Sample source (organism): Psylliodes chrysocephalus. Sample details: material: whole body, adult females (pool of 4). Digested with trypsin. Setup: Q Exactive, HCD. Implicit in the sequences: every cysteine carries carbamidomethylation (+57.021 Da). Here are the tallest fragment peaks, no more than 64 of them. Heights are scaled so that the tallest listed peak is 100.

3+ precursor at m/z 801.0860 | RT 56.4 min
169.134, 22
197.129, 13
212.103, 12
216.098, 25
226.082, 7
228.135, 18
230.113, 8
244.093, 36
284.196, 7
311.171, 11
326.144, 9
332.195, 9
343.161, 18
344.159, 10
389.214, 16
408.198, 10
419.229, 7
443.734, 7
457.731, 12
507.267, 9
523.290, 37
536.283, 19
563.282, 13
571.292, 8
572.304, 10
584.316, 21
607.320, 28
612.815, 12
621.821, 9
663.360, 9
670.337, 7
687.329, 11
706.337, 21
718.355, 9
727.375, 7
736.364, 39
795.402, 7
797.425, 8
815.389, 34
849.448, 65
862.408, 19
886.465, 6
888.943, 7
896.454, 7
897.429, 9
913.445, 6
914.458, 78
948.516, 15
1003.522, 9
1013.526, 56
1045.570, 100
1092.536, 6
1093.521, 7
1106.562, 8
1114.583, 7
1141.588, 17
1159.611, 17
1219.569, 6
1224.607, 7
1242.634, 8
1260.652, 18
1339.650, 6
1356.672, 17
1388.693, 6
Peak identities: y3+ at 332.195; y4+ at 389.214; y5+ at 536.283; y6+ at 607.320; y7+ at 736.364; y8+ at 849.448; y9+ at 948.516; y10+ at 1045.570; y10++ at 523.290; y11+ at 1159.611; y12+ at 1260.652; b5+ at 572.304; b6+ at 687.329; b7+ at 815.389; b7++ at 408.198; b8+ at 914.458; b8++ at 457.731; b9+ at 1013.526; b9++ at 507.267; b10+ at 1141.588; b10++ at 571.292; b11+ at 1242.634; b11++ at 621.821; b12+ at 1356.672; b13++ at 727.375; y7-H2O+ at 718.355; b8-H2O+ at 896.454; b8-NH3+ at 897.429; b11-H2O++ at 612.815; b12-NH3+ at 1339.650; a8+ at 886.465; parent-NH3+++ at 795.402; internal-PV-CO at 169.134; internal-PV at 197.129; internal-NP at 212.103; internal-TN at 216.098; internal-NL at 228.135; internal-QT at 230.113; internal-DQ at 244.093; internal-NPV at 311.171; internal-QTN-H2O at 326.144; internal-DQV at 343.161; internal-QTN at 344.159
ID: KSNLEDQVVQTNPVLEAFGNAK [0.99]
Elemental formula: C104H169N29O36
Calculated mass: 2400.2285 Da
Matched intensity: 82%
Bonds covered: 15 of 21
Order not fixed by the main ion series: K1-E5, N20-K22